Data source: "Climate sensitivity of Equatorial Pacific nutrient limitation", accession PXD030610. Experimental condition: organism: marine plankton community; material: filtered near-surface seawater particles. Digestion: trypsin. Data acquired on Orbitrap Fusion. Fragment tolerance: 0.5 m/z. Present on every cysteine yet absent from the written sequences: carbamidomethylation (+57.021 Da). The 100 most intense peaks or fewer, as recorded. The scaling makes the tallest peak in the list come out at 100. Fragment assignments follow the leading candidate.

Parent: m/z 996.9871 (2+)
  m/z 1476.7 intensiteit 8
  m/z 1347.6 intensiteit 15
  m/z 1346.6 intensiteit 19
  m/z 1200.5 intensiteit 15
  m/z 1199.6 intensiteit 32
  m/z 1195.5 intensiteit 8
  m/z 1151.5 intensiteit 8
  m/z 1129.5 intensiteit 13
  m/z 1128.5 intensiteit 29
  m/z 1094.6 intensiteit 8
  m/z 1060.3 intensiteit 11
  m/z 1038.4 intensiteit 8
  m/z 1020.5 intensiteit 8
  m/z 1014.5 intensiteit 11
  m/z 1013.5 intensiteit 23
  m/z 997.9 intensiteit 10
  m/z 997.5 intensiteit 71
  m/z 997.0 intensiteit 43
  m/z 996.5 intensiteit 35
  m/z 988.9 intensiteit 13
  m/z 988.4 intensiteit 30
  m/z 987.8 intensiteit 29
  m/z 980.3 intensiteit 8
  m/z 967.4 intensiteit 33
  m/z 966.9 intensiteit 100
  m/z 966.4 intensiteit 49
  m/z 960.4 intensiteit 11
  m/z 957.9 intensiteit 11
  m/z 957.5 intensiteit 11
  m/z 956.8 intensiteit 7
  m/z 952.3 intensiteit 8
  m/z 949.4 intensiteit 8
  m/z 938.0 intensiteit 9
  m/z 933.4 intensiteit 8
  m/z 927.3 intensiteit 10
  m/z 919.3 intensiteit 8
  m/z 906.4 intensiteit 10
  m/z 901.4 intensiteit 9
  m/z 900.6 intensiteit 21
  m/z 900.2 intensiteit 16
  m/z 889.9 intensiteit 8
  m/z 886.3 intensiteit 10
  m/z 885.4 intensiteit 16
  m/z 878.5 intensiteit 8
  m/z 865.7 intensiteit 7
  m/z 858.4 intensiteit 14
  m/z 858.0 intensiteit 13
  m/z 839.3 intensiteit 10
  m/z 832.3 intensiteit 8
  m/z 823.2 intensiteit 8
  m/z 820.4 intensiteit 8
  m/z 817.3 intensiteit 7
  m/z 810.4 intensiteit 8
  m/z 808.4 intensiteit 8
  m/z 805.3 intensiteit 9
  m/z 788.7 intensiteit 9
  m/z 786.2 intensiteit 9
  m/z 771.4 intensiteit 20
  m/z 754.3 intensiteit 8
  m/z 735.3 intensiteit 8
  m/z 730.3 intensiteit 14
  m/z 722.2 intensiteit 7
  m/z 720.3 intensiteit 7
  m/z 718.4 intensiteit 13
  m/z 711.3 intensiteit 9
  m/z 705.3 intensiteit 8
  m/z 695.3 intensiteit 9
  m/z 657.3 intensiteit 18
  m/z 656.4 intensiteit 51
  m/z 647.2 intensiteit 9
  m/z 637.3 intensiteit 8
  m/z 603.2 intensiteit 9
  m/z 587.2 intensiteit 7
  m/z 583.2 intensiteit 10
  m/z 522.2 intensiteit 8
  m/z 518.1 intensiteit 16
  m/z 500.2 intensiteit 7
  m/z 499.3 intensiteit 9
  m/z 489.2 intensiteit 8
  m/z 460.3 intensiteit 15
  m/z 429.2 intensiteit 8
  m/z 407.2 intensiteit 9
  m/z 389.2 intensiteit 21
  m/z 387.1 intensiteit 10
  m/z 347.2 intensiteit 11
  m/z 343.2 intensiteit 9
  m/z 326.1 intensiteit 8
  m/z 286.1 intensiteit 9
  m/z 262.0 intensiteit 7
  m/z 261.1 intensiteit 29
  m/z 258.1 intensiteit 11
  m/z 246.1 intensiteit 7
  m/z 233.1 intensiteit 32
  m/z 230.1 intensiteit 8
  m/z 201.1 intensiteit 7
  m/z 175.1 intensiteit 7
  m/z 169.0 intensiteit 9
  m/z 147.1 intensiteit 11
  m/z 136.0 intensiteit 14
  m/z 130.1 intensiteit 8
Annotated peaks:
175.1,y1
246.1,y2
347.2,y3
460.3,y4
656.4,y6
771.4,y7
900.6,y8
1013.5,y9
1128.5,y10
1199.6,y11
1346.6,y12
261.1,b2
389.2,b3
518.1,b4
647.2,b5
980.3,b8
754.3,y7-NH3
233.1,a2
952.3,a8
987.8,parent-H2O^2+
657.3,y6 13C
901.4,y8 13C
1014.5,y9 13C
1129.5,y10 13C
1200.5,y11 13C
1347.6,y12 13C
Sequence: M[Oxidation]IQEEFADLEDPVLTAR 99%
Bonds covered: 14 of 16 | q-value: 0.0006 | Observed mass: 1991.960 Da | Stretches of unproven order: M1-I2, P12-V13